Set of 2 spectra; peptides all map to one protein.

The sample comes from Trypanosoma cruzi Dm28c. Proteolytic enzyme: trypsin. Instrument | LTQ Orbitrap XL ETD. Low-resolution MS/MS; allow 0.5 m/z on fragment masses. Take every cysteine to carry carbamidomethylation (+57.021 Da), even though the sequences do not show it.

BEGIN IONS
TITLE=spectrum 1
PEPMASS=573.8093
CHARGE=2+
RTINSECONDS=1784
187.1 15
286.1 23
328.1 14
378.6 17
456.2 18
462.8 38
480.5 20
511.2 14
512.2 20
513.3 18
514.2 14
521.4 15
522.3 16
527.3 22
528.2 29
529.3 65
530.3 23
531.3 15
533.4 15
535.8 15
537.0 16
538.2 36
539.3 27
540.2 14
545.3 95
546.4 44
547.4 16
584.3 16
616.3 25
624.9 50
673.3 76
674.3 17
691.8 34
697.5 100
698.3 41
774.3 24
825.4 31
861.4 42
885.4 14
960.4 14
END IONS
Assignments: b2 187.1 | b3 286.1 | b5-H2O 456.2 | y11-H2O++ 521.4 | y5-H2O 527.3 | y5-NH3 528.2 | y5 545.3 | y5 13C 546.4 | b7-H2O 584.3 | y6 616.3 | y7 673.3 | y7 13C 674.3 | y8 774.3 | y9 861.4 | y10 960.4
Candidate peptides:
* SVVSTGAPATTR, probability 99%

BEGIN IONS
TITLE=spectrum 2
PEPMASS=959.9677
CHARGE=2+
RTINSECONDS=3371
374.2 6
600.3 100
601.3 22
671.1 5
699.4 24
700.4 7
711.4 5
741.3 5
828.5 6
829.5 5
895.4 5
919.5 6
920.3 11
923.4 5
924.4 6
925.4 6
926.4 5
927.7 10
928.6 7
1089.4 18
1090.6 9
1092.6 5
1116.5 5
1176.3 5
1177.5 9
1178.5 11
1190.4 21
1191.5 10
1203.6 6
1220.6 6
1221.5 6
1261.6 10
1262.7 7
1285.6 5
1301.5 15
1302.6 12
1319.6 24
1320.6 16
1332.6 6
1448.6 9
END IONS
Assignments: y3 374.2 | y5 600.3 | y5 13C 601.3 | y6 699.4 | y6 13C 700.4 | b7-H2O 711.4 | y7 828.5 | y8-H2O 924.4 | y9 1089.4 | y9 13C 1090.6 | y10 1190.4 | y10 13C 1191.5 | b11-NH3 1203.6 | b11 1220.6 | b11 13C 1221.5 | y11 1261.6 | y11 13C 1262.7 | b12-H2O 1301.5 | b12 1319.6 | b12 13C 1320.6 | y12 1332.6
Candidate peptides:
* VWSVDAATFNEVPEAQR, probability 99%

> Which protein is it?
Immunodominant antigen (TCDM_05424, V5AYZ2).

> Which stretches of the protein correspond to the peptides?
VWSVDAATFNEVPEAQR (20-36), SVVSTGAPATTR (445-456).

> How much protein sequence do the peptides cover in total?
3% coverage, from 29 of 915 residues.